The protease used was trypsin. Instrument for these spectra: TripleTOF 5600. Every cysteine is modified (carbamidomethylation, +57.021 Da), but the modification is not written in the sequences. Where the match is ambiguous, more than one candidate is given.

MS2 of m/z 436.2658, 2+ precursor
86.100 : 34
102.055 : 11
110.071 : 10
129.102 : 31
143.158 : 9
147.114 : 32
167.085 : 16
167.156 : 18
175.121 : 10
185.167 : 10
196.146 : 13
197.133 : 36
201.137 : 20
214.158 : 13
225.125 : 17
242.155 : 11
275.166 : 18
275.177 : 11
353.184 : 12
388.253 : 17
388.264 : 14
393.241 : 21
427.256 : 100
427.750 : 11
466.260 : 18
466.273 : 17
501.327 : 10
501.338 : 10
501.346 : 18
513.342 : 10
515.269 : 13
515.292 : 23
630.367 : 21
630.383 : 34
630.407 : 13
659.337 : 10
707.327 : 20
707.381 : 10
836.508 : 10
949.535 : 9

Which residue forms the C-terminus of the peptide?
Lysine, written K.

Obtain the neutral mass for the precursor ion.
That works out to 870.517 Da: (m/z − 1.00728) × 2.

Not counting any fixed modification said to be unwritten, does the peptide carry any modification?
No.

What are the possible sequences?
QLELLQK (0.98)

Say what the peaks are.
ion	m/z
imm E	102.055
y1-18	129.102
y1	147.114
a2	214.158
b2-17	225.125
y2	275.166
b3-18	353.184
y3	388.253
precursor-18^2	427.256
precursor-17^2	427.750
b4-18	466.260
y4	501.338
y5	630.383

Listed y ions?
y1, y2, y3, y4 and y5.

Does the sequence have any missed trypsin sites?
None.

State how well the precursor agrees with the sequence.
Computed m/z 436.2660, giving -0.5 ppm error.

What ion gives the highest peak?
Identity of m/z 427.256: precursor-18^2 - the whole peptide after loss of water.